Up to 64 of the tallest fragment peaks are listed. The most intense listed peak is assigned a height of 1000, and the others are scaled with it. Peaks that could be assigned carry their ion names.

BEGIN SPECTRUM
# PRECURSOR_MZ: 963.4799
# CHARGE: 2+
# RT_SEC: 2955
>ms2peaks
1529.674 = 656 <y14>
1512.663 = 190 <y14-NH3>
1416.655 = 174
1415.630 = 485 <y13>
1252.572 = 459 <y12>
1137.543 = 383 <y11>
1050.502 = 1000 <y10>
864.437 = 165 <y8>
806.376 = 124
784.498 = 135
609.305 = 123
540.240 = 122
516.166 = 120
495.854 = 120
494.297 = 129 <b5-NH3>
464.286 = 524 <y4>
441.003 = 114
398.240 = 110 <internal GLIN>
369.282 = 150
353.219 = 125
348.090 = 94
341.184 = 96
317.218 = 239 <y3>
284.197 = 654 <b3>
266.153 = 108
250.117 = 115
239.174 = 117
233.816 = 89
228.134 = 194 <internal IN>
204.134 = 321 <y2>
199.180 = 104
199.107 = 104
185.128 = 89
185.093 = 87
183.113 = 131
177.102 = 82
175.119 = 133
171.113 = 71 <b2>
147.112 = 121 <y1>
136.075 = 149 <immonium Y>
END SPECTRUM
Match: LGLINYDSGEGDEVFLGK
P(correct): 99%
Molecular formula: C86H132N20O30; Calculated monoisotopic mass: 1924.9418 Da; Intensity explained: 69%; Bonds covered: 12 of 17; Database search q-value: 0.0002; Precursor neutral mass: 1924.945 Da; Order not fixed by the main ion series: L1-G2, G9-E10, G11-V14

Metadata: The study's record names Anaerostipes caccae and Pseudoramibacter alactolyticus. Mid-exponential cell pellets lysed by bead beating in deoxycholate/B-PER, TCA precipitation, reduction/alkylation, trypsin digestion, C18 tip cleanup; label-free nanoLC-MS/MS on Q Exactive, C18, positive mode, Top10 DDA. Sample details: material: cells; time: mid-exponential phase. Cleavage enzyme: trypsin. These are HCD spectra acquired on Q Exactive.